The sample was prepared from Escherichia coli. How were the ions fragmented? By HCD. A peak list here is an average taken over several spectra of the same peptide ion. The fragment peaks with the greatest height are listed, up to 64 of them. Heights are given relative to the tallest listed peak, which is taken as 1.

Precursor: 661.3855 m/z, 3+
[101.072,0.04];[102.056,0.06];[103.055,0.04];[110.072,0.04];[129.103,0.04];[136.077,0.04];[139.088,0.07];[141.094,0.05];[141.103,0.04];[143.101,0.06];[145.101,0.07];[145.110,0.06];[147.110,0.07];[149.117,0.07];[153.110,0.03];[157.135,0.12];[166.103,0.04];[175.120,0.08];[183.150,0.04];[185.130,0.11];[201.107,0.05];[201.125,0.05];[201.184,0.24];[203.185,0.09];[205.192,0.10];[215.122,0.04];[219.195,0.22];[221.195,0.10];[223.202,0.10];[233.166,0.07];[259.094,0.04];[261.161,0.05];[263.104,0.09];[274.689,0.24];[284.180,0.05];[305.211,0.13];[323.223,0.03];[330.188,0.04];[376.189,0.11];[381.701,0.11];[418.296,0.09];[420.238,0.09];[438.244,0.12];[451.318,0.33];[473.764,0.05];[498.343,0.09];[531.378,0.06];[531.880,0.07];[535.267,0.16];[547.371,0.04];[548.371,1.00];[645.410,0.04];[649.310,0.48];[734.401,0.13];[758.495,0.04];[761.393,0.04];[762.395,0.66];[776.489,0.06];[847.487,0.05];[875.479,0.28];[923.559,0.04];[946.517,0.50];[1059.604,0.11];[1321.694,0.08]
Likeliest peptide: [+304.2054]-DDNLLALFDIPK[+304.2054]
ID confidence: 99%
Chemical formula: C77[13C]14H148N20[15N]2O26; Explained intensity: 63%; Bonds covered: 11 of 11; Species: Escherichia coli
Identified fragments: LA-CO internal = 157.135, LA internal = 185.130, LF-CO internal = 233.166, LF internal = 261.161, FD internal = 263.104, y2(2+) = 274.689, intact tag = 305.211, LFD internal = 376.189, b1 = 420.238, y1 = 451.318, b2 = 535.267, y2 = 548.371, b3 = 649.310, a4 = 734.401, b4 = 762.395, y4 = 776.489, a5 = 847.487, b5 = 875.479, y5 = 923.559, b6 = 946.517, b7 = 1059.604, b9 = 1321.694